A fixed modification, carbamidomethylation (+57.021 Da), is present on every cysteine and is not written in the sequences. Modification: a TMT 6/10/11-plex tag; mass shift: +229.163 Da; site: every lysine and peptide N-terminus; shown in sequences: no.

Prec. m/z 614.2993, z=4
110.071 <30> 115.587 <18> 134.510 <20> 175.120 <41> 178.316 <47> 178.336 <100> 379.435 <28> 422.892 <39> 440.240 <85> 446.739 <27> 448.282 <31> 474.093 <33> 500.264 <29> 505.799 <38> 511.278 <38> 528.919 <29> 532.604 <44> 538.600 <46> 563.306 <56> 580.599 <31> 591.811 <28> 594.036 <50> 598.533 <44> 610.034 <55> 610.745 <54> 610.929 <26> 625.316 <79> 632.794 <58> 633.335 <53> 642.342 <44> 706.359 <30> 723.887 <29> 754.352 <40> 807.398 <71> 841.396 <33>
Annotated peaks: 175.12 (y1 +R) | 440.24 (y4 +GAH) | 511.28 (y5 +A) | 625.32 (y6 +N) | 754.35 (y7 +E) | 841.40 (y8 +S) | 448.28 (b4²⁺) | 505.80 (b5²⁺ +D) | 563.31 (b6²⁺ +D) | 591.81 (b7²⁺ +G) | 642.34 (b8²⁺ +T) | 706.36 (b9²⁺ +Q) | 500.26 (b10³⁺ +S) | 807.40 (b11²⁺ +D) | 538.60 (b11³⁺) | 633.34 (b8-H2O²⁺) | 610.03 (precursor-NH3⁴⁺) | 110.07 (Imm-H)
ID: GNKHDDGTQSDSENAGAHR
Assignment confidence: high, 99%
Molecular formula: C92[13C]8H158N32[15N]2O38 | Calculated mass: 2453.1685 Da | Precursor mass error: -0.2 ppm | Matched intensity: 55% | Bonds covered: 13 of 18 | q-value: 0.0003 | From protein: Centrosomal protein of 170 kDa (CEP170, Q5SW79) | Neutral mass: 2453.168 Da

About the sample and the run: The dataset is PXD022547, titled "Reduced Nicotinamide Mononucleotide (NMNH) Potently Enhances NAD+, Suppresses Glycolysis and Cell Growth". The sample material stems from Homo sapiens. Experimental condition: material: cultured cells. For digestion, trypsin was used. The spectra come from Orbitrap Fusion Lumos, and fragmentation was by HCD.